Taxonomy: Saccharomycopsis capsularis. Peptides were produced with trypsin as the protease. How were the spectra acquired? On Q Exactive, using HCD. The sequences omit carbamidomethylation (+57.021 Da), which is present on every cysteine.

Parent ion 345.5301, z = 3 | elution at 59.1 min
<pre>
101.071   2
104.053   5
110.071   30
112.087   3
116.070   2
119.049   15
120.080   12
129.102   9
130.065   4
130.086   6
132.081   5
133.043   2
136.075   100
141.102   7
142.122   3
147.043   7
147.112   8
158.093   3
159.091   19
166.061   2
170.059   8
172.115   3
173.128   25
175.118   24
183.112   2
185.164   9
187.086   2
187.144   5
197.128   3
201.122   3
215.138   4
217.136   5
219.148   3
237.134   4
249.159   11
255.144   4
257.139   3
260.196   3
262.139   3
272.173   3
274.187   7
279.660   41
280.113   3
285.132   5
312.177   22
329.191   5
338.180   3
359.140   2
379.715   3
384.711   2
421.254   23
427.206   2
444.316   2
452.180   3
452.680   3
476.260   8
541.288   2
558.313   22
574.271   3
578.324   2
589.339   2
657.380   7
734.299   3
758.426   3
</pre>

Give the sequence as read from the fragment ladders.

The precursor at m/z 345.5301 with charge 3+ has a neutral mass of 1033.568 Da.

y ladder as read from the C-terminus, with water plus a proton (19.018) as the base:
y1 175.118: +156.100 = R
y2 274.187: +99.069 = V
y3 421.254: +147.067 = F
y4 558.313: +137.059 = H
y5 657.380: +99.067 = V
y6 758.426: +101.046 = T
The whole peptide (MH+) lies 276.15 above the last y ion, matching a gap that fits L/I + Y (order open)

What the steps support is [gap 276.15]TVHFVR; they leave the rest open.

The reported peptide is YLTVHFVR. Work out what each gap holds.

The gap of 276.15 is YL, calculated 276.147.
Its calculated mass is 1033.571 Da, and the precursor gives 1033.568.

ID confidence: firm
Fragment matches: 110.071 immonium H, 112.087 immonium R-NH3, 120.080 immonium F, 136.075 immonium Y, 158.093 y1-NH3, 173.128 internal TV-CO, 175.118 y1, 183.112 internal TV-H2O, 187.144 internal LT-CO, 197.128 internal LT-H2O, 201.122 internal TV, 215.138 internal LT, 237.134 internal VH, 249.159 a2, 257.139 internal HF-CO, 274.187 y2, 279.660 y4^2, 285.132 internal HF, 329.191 y5^2, 338.180 internal TVH, 379.715 y6^2, 421.254 y3, 541.288 y4-NH3, 558.313 y4, 657.380 y5, 758.426 y6